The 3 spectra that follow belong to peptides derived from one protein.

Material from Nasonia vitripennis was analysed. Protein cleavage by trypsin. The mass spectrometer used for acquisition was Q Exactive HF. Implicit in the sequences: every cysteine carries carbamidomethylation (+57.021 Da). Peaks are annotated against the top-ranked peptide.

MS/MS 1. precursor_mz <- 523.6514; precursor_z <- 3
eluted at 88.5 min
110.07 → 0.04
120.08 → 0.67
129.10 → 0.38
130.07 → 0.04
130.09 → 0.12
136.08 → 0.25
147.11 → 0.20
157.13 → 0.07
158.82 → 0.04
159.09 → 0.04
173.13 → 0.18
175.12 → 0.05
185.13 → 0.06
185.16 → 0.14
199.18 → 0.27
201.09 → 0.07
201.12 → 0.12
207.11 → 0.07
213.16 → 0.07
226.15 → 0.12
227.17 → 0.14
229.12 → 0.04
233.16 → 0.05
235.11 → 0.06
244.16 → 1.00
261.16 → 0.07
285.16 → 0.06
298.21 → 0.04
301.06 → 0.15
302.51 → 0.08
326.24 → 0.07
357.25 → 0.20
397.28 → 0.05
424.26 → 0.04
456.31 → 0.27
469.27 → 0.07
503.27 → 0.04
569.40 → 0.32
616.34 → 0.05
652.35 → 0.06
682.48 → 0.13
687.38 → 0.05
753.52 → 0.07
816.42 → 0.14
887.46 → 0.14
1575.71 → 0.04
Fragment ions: 244.16 [y2+]; 120.08 [Imm-F]; 129.10 [y1-H2O+]; 569.40 [y5+]; 199.18 [int(LL-CO)]; 456.31 [y4+]; 147.11 [y1+]; 357.25 [y3+]; 185.16 [int(LV-CO)]; 887.46 [b9+]; 227.17 [int(LL)]; 816.42 [b8+]; 682.48 [y6+]; 130.09 [y1-NH3+]; 226.15 [y2-H2O+]; 326.24 [int(LLV)]; 753.52 [y7+]; 469.27 [b5+]; 157.13 [int(AL-CO)]; 201.09 [int(AE)]; 213.16 [int(LV)]; 185.13 [int(AL)]; 285.16 [int(GVQ)]; 687.38 [b7+]; 616.34 [b6+]; 397.28 [int(ALLV)]; 298.21 [int(ALL)]
ID: LGVQAFAEALLVIPK [firm]

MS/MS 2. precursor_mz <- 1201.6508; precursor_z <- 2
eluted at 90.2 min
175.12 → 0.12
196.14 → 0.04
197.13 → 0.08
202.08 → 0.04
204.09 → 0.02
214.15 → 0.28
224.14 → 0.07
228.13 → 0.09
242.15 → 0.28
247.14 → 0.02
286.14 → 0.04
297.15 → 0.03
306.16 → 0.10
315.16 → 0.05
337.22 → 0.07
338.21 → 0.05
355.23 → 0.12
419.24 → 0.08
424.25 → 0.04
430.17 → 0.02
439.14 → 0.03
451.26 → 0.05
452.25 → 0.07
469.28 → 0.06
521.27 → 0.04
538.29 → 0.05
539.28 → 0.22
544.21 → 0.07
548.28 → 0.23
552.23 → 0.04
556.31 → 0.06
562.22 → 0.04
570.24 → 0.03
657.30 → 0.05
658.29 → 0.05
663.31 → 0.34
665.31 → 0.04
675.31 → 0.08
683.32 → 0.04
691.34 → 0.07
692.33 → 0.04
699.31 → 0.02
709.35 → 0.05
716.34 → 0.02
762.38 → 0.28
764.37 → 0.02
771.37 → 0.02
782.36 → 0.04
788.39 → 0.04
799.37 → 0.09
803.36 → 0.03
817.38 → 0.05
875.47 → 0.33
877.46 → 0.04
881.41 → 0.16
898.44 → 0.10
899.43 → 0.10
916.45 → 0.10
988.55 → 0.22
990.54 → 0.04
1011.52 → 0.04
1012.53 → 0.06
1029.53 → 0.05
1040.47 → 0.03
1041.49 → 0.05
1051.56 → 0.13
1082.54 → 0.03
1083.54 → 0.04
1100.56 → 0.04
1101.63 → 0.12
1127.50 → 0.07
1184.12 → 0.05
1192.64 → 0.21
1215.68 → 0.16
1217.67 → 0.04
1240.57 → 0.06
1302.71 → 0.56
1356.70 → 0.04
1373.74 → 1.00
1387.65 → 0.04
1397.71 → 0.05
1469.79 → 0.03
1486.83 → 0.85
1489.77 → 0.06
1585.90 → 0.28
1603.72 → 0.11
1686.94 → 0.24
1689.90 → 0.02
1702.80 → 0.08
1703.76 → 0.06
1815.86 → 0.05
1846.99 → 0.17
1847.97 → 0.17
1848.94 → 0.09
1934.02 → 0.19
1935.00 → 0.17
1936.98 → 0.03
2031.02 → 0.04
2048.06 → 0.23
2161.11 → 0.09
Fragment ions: 1373.74 [y12+]; 1486.83 [y13+]; 1302.71 [y11+]; 663.31 [y5+]; 875.47 [y7+]; 762.38 [y6+]; 214.15 [a2+]; 242.15 [b2+]; 1585.90 [y14+]; 1686.94 [y15+]; 548.28 [y4+]; 2048.06 [y18+]; 539.28 [b5-NH3+]; 988.55 [y8+]; 1192.64 [p-H2O++]; 1846.99 [y16+]; 1215.68 [y10+]; 1101.63 [y9+]; 175.12 [y1+]; 355.23 [b3+]; 916.45 [b8+]; 898.44 [b8-H2O+]; 899.43 [b8-NH3+]; 306.16 [y2+]; 799.37 [b7-H2O+]; 2161.11 [y19+]; 228.13 [int(IN)]; 419.24 [y3+]; 224.14 [b2-H2O+]; 337.22 [b3-H2O+]; 452.25 [b4-NH3+]; 556.31 [b5+]; 469.28 [b4+]; 1397.71 [b13-NH3+]; 338.21 [b3-NH3+]; 315.16 [int(INS)]; 451.26 [b4-H2O+]; 1029.53 [b9+]; 538.29 [b5-H2O+]; 817.38 [b7+]; 1011.52 [b9-H2O+]; 1356.70 [y12-NH3+]; 1083.54 [b10-NH3+]; 202.08 [int(NS)]; 2031.02 [y18-NH3+]; 1469.79 [y13-NH3+]; 297.15 [int(INS-H2O)]; 699.31 [b6-NH3+]; 716.34 [b6+]
ID: QIINSCTVIASNLLLVDEIMR [good]

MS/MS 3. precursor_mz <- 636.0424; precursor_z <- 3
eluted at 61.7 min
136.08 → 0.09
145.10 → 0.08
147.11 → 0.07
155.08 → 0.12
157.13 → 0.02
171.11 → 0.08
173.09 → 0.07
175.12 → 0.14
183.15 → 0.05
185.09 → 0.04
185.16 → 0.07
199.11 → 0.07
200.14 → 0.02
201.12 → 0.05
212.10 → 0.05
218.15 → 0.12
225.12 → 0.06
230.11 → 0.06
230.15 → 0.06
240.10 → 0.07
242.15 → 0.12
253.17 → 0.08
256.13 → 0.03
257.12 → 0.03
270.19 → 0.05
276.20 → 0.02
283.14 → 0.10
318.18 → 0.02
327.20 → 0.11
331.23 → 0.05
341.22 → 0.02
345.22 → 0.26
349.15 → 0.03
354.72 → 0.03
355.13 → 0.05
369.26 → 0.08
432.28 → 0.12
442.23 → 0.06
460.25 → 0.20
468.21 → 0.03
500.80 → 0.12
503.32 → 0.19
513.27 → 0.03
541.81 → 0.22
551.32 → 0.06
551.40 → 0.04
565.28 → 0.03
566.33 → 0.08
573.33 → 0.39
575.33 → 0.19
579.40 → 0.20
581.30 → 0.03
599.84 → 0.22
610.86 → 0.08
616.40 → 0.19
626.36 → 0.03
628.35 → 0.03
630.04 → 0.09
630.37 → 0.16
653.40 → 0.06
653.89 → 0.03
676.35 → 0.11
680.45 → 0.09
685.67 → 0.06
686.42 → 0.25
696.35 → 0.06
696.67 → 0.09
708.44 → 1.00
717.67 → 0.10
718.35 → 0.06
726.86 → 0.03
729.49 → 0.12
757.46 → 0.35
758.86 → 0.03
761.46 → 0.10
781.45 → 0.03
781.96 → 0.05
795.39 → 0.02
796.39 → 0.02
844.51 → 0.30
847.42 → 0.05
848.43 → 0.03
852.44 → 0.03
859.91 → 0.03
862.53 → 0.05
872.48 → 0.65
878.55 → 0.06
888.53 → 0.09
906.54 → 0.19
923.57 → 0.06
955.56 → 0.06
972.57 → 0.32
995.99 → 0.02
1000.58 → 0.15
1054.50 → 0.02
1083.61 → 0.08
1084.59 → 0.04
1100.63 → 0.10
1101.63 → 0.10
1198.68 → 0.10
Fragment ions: 708.44 [b6+]; 872.48 [y8+]; 573.33 [y5+]; 757.46 [y7+]; 345.22 [y3+]; 686.42 [y6+]; 599.84 [y11++]; 579.40 [b5+]; 460.25 [y4+]; 575.33 [b10++]; 906.54 [b8+]; 630.37 [p-NH3+++]; 1000.58 [y9+]; 175.12 [y1+]; 500.80 [y9++]; 327.20 [int(PTK)]; 1101.63 [y10+]; 1198.68 [y11+]; 680.45 [a6+]; 888.53 [b8-H2O+]; 630.04 [p-H2O+++]; 369.26 [b3+]; 610.86 [b11++]; 253.17 [b2-NH3+]; 566.33 [b10-H2O++]; 1083.61 [y10-H2O+]; 171.11 [int(VA)]; 199.11 [int(PT)]; 230.15 [int(TK)]; 551.32 [y10++]; 442.23 [int(PTKD)]; 878.55 [a8+]; 270.19 [b2+]; 781.96 [b14++ iso1]; 1084.59 [y10-NH3+]; 551.40 [a5+]; 513.27 [int(PTKDA)]; 781.45 [b14++]; 354.72 [b6++]
ID: IRVPIEPTKDALLDVAR [firm]
Likely co-fragmented peptide: ATQQDLLATIAK [z=2] - 147.11 [y1+]; 173.09 [b2+]; 218.15 [y2+]; 331.23 [y3+]; 432.28 [y4+]; 503.32 [y5+]; 616.40 [y6+]; 729.49 [y7+]; 844.51 [y8+]; 972.57 [y9+]; 1100.63 [y10+]

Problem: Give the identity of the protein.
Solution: T-complex protein 1 subunit zeta (100116924, A0A7M7G7V0).

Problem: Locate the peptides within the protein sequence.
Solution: IRVPIEPTKDALLDVAR (137-153), LGVQAFAEALLVIPK (435-449), QIINSCTVIASNLLLVDEIMR (503-523).

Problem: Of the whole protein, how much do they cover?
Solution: Of the 531 residues in the protein, the peptides cover 53, or 10%.